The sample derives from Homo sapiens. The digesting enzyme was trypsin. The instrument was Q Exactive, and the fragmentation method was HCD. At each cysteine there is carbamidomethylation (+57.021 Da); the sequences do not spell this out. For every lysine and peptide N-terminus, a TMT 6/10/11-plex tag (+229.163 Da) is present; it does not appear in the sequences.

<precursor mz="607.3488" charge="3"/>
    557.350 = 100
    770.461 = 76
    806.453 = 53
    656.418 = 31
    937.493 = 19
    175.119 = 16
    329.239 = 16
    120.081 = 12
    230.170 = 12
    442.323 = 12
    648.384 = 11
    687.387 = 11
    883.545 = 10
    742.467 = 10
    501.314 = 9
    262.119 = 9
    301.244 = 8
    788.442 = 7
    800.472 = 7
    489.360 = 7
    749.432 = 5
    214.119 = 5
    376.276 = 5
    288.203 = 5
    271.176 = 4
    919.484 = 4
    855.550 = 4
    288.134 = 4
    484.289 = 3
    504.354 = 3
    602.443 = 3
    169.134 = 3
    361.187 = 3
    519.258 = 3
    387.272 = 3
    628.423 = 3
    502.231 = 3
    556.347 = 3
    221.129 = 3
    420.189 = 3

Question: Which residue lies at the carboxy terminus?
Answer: Residue: arginine (R).

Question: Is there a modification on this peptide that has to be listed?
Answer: No, none to report.

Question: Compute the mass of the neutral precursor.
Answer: It comes to 1819.025 Da, via (m/z − 1.00728) × 3.

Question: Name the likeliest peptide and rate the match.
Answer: VLDVNLMGTFNVIR
Match probability: 99%

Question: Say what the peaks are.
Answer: 120.081 imm(F) | 175.119 y1 | 214.119 int(VN) | 230.170 whole tag | 262.119 int(FN) | 271.176 y2-17 | 288.203 y2 | 301.244 a1 | 329.239 b1 | 361.187 int(FNV) | 387.272 y3 | 420.189 int(GTFN) | 442.323 b2 | 484.289 y4-17 | 501.314 y4 | 557.350 b3 | 628.423 a4 | 648.384 y5 | 656.418 b4 | 742.467 a5 | 749.432 y6 | 770.461 b5 | 788.442 y7-18 | 806.453 y7 | 855.550 a6 | 883.545 b6 | 919.484 y8-18 | 937.493 y8

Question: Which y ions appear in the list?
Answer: y1, y2, y3, y4, y5, y6, y7 and y8.

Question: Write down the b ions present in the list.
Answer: b1, b2, b3, b4, b5 and b6.